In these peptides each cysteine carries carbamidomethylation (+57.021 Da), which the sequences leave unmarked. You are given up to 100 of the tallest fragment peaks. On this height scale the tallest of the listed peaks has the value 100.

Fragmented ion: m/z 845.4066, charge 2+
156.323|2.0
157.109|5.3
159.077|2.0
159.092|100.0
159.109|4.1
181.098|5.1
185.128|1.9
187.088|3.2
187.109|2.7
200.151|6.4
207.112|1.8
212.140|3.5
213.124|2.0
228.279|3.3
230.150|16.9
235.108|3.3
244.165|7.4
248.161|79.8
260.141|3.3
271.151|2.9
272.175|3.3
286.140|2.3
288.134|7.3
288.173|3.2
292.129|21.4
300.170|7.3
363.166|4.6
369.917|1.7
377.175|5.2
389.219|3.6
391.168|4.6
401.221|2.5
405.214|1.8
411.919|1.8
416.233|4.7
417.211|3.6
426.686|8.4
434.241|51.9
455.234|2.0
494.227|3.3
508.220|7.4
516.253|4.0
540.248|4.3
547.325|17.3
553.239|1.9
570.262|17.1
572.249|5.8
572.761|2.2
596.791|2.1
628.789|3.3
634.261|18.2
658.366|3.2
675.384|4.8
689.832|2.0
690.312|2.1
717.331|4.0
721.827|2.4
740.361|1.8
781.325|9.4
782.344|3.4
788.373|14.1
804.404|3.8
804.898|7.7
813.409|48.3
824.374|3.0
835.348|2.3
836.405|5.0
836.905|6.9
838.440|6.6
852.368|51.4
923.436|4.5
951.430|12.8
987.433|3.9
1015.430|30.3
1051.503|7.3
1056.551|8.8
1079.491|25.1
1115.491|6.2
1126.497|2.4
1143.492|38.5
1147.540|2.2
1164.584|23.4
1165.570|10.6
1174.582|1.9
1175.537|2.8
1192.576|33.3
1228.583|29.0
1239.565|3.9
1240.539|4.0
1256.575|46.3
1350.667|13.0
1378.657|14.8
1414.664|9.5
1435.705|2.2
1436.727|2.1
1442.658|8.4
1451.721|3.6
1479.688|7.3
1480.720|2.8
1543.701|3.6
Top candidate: RNTM[Oxidation]DFAYQLWTK
Chance of being right: 0.99
Not ruled out: nothing close
Molecular formula: C76H112N20O22S
Calculated monoisotopic mass: 1688.7981 Da
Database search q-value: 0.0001
Precursor neutral mass: 1688.799 Da
Matched peaks:
159.092  W immonium
207.112  int. AY-CO
230.150  y2-H2O+
235.108  int. AY
248.161  y2+
260.141  int. WT-CO
271.151  b2+
272.175  int. LW-CO
288.134  int. WT
292.129  int. YQ
300.170  int. LW
363.166  int. AYQ
391.168  b6++
401.221  int. LWT
405.214  int. YQL
416.233  y3-H2O+
417.211  y3-NH3+
426.686  b7++
434.241  y3+
455.234  b4-CH4SO+
508.220  b8++
547.325  y4+
570.262  b5-CH4SO+
572.249  b9++
628.789  b10++
634.261  b5+
675.384  y5+
717.331  b6-CH4SO+
721.827  b11++
781.325  b6+
788.373  b7-CH4SO+
813.409  parent-CH4SO++
824.374  a7+
835.348  b7-NH3+
836.405  parent-H2O++
836.905  parent-H2O++ iso1
838.440  y6+
852.368  b7+
951.430  b8-CH4SO+
987.433  a8+
1015.430  b8+
1056.551  y8+
1079.491  b9-CH4SO+
1115.491  a9+
1143.492  b9+
1192.576  b10-CH4SO+
1228.583  a10+
1256.575  b10+
1378.657  b11-CH4SO+
1414.664  a11+
1442.658  b11+
1543.701  b12+

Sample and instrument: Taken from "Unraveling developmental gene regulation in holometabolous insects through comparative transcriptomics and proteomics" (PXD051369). The origin of the sample is Bombyx mori. Sample conditions: material: whole animal; time: egg, freshly laid (white); stage: egg. The enzyme used for digestion was trypsin. Note that the data were acquired on Orbitrap Exploris 480 with HCD fragmentation.